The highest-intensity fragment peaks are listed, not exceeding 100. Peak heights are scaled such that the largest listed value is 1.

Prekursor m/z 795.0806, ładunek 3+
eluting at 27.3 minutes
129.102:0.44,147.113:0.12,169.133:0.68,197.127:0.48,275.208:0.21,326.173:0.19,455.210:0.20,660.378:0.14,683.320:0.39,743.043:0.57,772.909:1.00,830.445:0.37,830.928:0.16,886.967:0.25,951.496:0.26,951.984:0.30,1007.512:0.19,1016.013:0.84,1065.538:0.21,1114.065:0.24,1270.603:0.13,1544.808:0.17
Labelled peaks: y1+ +K at 147.113 | y2+ +K at 275.208 | y6+ at 660.378 | y14+ at 1544.808 | y14++ at 772.909 | y16++ +ID at 886.967 | y17++ +E at 951.496 | y18++ +E at 1016.013 | y19++ +V at 1065.538 | y20++ +P at 1114.065 | y18-NH3++ at 1007.512 | a2+ at 129.102 | internal VP-CO at 169.133 | internal VP at 197.127 | internal PVE at 326.173 | internal PVEE at 455.210 | internal PVEEID at 683.320
Peptide candidates:
* GVPVEEIDPQDNFIGLGRGDKK, strong
Modified residues: none
Molecular formula: C104H167N29O35
Share of listed intensity explained: 80%
Bonds covered: 9 of 21
Protein: Glutathione biosynthesis bifunctional protein GshAB (gshAB, A0A4P9CAV5)
Residues: 465-486
Measured neutral mass: 2382.220 Da
Order not fixed by the main ion series: G1-V2, I7-D8, P9-L16, G17-D20

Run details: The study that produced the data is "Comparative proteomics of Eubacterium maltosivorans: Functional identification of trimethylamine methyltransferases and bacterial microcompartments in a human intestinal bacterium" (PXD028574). The biological material was derived from Eubacterium maltosivorans. Sample conditions: material: cells; medium: basal medium with 2.5 g/L peptone and 2.5 g/L yeast extract; time: late exponential phase. Digestion was done with trypsin. Fragment spectra were generated by HCD and measured on Orbitrap Exploris 480.